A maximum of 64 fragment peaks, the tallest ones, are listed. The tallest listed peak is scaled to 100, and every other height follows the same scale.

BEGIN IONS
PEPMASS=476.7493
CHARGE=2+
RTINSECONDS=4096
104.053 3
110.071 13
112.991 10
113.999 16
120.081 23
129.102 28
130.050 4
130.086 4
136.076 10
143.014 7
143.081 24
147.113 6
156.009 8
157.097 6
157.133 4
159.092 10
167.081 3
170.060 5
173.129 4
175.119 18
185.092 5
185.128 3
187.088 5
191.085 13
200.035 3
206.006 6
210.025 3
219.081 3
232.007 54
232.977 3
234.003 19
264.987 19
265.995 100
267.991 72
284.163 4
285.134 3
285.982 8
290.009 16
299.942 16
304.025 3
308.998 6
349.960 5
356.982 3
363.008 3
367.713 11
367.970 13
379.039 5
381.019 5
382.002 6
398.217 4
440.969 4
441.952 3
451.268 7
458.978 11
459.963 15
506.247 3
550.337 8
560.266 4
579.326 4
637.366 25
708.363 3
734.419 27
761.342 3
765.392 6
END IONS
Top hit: SMPSVIYR
Confidence in the match: 98%
Could also be: -
Molecular formula: C42H69N11O12S
Monoisotopic mass: 951.4848 Da
Error: -0.8 ppm
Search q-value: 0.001
Source protein: FAD dependent oxidoreductase domain-containing protein (DPMN_115864, A0A9D4KN95)
Position in protein: 252-259
Order taken from the database: S1-M2, I6-Y7
Assignments: 104.053 -> imm(M), 136.076 -> imm(Y), 175.119 -> y1+, 191.085 -> a2+, 219.081 -> b2+, 367.713 -> y6++, 451.268 -> y3+, 550.337 -> y4+, 637.366 -> y5+, 734.419 -> y6+

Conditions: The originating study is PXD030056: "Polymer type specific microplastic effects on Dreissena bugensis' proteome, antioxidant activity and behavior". This one is from Dreissena rostriformis bugensis. Recorded for this sample: material: digestive gland. Peptides were generated by digestion with trypsin. The peptides were measured on Q Exactive HF-X.